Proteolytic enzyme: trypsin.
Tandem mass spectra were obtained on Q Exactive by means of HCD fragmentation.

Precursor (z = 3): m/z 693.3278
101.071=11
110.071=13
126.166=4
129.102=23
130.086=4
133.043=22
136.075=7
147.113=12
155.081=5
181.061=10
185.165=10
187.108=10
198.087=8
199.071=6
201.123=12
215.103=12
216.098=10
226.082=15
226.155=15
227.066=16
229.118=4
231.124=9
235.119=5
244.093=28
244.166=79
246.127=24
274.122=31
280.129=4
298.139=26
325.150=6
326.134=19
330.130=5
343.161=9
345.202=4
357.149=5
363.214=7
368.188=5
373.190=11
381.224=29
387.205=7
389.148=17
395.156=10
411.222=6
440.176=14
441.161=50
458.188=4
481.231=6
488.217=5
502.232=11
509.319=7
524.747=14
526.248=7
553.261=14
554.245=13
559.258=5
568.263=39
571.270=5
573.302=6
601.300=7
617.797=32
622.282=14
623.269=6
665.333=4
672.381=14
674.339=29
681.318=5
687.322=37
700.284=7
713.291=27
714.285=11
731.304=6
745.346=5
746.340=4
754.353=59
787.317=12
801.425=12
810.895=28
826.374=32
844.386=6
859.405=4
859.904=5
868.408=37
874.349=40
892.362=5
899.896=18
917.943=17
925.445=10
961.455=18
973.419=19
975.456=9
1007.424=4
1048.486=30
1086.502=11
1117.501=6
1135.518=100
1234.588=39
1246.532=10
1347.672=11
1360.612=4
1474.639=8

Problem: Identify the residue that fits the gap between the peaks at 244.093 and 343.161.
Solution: Gap: 99.068 | Match: valine (V) | Residue mass: 99.068

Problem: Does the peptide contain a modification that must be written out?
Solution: Yes, namely carbamidomethylation on C6 and carbamidomethylation on C11.

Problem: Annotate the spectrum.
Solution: {"147.113": "y1 +K", "244.166": "y2 +P", "381.224": "y3 +H", "509.319": "y4 +K", "672.381": "y5 +Y", "801.425": "y6 +E", "961.455": "y7 +C(cam)", "481.231": "y7++", "1048.486": "y8 +S", "524.747": "y8++", "1135.518": "y9 +S", "568.263": "y9++", "1234.588": "y10 +V", "617.797": "y10++", "1347.672": "y11 +L", "674.339": "y11++", "754.353": "y12++ +C(cam)", "810.895": "y13++ +L", "868.408": "y14++ +D", "917.943": "y15++ +V", "975.456": "y16++ +D", "244.093": "b2 +QD", "343.161": "b3 +V", "458.188": "b4 +D", "571.270": "b5 +L", "731.304": "b6 +C(cam)", "844.386": "b7 +L", "129.102": "y1-H2O", "130.086": "y1-NH3", "226.155": "y2-H2O", "363.214": "y3-H2O", "559.258": "y9-H2O++", "665.333": "y11-H2O++", "745.346": "y12-H2O++", "859.405": "y14-H2O++", "859.904": "y14-NH3++", "226.082": "b2-H2O", "227.066": "b2-NH3", "325.150": "b3-H2O", "326.134": "b3-NH3", "440.176": "b4-H2O", "441.161": "b4-NH3", "553.261": "b5-H2O", "554.245": "b5-NH3", "713.291": "b6-H2O", "826.374": "b7-H2O", "925.445": "b8-H2O", "101.071": "a1", "216.098": "a2", "687.322": "p-H2O+++", "187.108": "internal-VS", "201.123": "internal-DL-CO", "215.103": "internal-DV", "229.118": "internal-DL", "235.119": "internal-HP", "246.127": "internal-LC(cam)-CO", "274.122": "internal-LC(cam)", "330.130": "internal-DVD", "373.190": "internal-C(cam)LV", "387.205": "internal-LC(cam)L", "389.148": "internal-DLC(cam)", "488.217": "internal-VDLC(cam)", "502.232": "internal-DLC(cam)L", "110.071": "imm(H)", "133.043": "imm(C(cam))", "136.075": "imm(Y)"}

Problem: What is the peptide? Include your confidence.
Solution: QDVDLC(cam)LVSSC(cam)EYKHPK
Certainty: almost certain

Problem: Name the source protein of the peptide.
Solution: Microtubule-associated protein 1B (MAP1B, P46821), residues 2078 to 2094.

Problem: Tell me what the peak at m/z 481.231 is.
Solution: Assignment for m/z 481.231: y7++, i.e. the last 7 residues (CEYKHPK), charge 2+.

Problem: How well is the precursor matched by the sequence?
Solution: By calculation the m/z is 693.3276, which means an error of +0.3 ppm.